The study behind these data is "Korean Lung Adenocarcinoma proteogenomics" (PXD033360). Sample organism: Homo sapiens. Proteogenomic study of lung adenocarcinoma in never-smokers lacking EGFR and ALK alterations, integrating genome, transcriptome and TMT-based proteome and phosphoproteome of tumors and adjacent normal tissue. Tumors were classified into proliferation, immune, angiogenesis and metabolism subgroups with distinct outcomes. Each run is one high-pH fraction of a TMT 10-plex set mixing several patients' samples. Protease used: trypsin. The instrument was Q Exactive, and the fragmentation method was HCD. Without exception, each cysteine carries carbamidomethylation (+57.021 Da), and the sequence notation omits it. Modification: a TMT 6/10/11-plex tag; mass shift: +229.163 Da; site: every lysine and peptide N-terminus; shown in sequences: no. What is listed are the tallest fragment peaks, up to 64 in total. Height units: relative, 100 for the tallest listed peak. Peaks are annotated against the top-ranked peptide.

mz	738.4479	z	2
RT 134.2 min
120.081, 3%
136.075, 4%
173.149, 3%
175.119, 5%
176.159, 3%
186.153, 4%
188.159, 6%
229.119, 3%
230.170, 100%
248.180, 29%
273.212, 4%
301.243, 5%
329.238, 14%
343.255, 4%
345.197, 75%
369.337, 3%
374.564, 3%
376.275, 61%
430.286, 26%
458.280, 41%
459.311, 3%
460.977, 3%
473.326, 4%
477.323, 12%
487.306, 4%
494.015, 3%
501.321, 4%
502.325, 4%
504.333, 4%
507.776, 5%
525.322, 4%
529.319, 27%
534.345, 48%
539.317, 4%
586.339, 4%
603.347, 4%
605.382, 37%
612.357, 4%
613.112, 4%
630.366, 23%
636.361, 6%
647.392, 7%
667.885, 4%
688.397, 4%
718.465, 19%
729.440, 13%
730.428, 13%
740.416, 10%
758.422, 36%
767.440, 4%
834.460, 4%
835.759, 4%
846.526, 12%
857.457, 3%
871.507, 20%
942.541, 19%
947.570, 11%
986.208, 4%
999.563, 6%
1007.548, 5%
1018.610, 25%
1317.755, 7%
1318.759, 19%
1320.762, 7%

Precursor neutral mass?
The expression (m/z − 1.00728) × 2 evaluates to 1474.881 Da.

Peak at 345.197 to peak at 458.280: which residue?
The distance between the peaks is 113.083, which fits the residue mass of leucine or isoleucine (L/I), 113.084.

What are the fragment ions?
y1 +K 376.275; y2 +T 477.323; y3 +G 534.345; y4 +A 605.382; y5 +L 718.465; y6 +Q 846.526; y7 +T 947.570; y8 +A 1018.610; b1 +D 345.197; b2 +I 458.280; b3 +A 529.319; b4 +T 630.366; b5 +Q 758.422; b6 +L 871.507; b7 +A 942.541; b8 +G 999.563; y2-H2O 459.311; b4-H2O 612.357; b5-H2O 740.416; a2 430.286; a3 501.321; a5 730.428; prec-H2O++ 729.440; intact tag 230.170

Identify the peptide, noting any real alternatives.
DIATQLAGTK
Confidence: 99%
Alternatives: none

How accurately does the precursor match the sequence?
Theoretical m/z 738.4453; mass error +3.5 ppm.